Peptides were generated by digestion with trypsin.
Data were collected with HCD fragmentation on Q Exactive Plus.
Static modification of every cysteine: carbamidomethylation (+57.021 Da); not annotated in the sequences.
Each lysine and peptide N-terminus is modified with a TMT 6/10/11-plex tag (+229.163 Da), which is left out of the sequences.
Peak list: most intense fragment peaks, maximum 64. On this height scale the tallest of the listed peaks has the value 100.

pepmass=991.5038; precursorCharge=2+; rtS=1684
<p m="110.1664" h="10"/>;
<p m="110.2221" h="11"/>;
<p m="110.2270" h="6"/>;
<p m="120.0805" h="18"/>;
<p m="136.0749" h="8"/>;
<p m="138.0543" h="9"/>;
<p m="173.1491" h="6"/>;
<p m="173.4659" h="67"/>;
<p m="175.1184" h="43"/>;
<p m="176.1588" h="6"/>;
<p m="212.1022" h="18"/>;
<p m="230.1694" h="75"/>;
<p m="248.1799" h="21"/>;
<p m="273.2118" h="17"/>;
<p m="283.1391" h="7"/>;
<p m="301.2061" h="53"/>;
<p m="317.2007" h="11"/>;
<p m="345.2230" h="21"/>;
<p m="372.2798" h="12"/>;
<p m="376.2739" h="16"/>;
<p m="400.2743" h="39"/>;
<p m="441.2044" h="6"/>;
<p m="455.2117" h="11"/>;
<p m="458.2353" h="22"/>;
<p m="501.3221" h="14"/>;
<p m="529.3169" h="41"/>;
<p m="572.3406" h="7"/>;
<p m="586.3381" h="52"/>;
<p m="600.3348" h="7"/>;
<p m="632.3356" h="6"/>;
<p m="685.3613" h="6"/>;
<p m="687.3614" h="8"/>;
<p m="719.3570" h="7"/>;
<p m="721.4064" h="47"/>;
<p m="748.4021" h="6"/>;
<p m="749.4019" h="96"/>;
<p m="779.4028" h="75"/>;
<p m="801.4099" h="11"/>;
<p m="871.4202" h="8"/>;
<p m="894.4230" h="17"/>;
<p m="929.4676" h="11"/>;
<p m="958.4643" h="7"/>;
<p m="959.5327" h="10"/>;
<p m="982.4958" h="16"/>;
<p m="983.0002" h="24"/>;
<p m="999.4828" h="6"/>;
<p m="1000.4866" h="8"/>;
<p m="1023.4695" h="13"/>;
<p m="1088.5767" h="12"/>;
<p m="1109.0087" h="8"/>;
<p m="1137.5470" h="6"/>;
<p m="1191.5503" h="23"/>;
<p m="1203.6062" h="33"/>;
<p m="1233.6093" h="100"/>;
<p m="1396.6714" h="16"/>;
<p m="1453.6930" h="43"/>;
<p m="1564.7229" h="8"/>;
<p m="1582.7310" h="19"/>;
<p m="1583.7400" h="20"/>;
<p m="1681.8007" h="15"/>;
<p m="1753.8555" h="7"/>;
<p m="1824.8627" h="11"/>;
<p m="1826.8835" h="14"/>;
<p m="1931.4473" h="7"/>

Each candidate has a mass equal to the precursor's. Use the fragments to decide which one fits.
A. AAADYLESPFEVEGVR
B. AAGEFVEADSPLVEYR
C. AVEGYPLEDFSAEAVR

AVEGYPLEDFSAEAVR, listed as C. Ion types: b and y; matched: 3 for A, 3 for B and 19 for C.

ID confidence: 0.99
Matched peaks:
immonium F: 120.0805
immonium Y: 136.0749
y1+: 175.1184
tag ion: 230.1694
a1+: 273.2118
b1+: 301.2061
y3+: 345.2230
a2+: 372.2798
b2+: 400.2743
PLED internal: 455.2117
a3+: 501.3221
b3+: 529.3169
b4+: 586.3381
y6+: 632.3356
a5+: 721.4064
b5+: 749.4019
y7+: 779.4028
y8+: 894.4230
b7+: 959.5327
precursor-H2O++: 982.4958
precursor-H2O++ M+1: 983.0002
y9+: 1023.4695
b8+: 1088.5767
b9+: 1203.6062
y11+: 1233.6093
y12+: 1396.6714
y13+: 1453.6930
y14-H2O+: 1564.7229
y14+: 1582.7310
y14+ M+1: 1583.7400
y15+: 1681.8007